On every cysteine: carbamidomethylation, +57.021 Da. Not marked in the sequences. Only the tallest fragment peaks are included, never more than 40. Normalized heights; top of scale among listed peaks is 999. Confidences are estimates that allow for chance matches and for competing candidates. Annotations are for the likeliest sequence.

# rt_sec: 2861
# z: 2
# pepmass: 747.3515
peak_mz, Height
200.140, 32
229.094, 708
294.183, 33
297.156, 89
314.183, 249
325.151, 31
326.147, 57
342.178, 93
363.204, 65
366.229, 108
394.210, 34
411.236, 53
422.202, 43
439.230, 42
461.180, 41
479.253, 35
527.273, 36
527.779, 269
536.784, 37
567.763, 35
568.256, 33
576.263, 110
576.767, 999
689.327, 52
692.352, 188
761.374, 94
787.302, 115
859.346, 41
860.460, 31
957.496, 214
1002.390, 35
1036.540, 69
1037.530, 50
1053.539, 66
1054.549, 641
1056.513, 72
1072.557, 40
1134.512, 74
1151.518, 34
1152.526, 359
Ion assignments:
b3	229.09
internal PPV	294.18
a4	314.18
b4-NH3	325.15
b4	342.18
y4	366.23
a5	411.24
b5-NH3	422.20
b5	439.23
internal PPVS[Phospho]	461.18
y10-H3PO4^2	479.25
y11-H3PO4^2	527.78
y11-H2O^2	567.76
y11-NH3^2	568.26
y11^2	576.77
y7	692.35
y8-H3PO4	761.37
y8	859.35
y10-H3PO4	957.50
y11-H3PO4	1054.55
y11-H2O	1134.51
y11	1152.53
Best candidate: GGNLPPVS[Phospho]PNDSGAK[Label:2H(4)]
Reliability: 90%
Alternatives: none
Modifications: phosphorylation on S8 and a SILAC label on K15
Precursor error: +1.6 ppm
Share of listed intensity explained: 81%
Cleavages seen: 6 of 14
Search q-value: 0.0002
Species: Homo sapiens
Observed mass: 1492.688 Da
Residues whose order the peaks leave open: G1-N3, P6-V7, P9-D11, S12-K15

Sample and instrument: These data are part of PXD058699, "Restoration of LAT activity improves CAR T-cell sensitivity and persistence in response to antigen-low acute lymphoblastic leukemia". The sample analysed here came from Homo sapiens. Experimental condition: strain: Jurkat (CD22BBz CAR clone) co-incubated with NALM6; material: cells; time: 15 min co-incubation; extract: phosphopeptides (TiO2 and Fe-NTA enrichment); fraction: high pH fraction 11. The peptides result from digestion with trypsin. MS2 spectra: HCD, acquired on Q Exactive HF-X.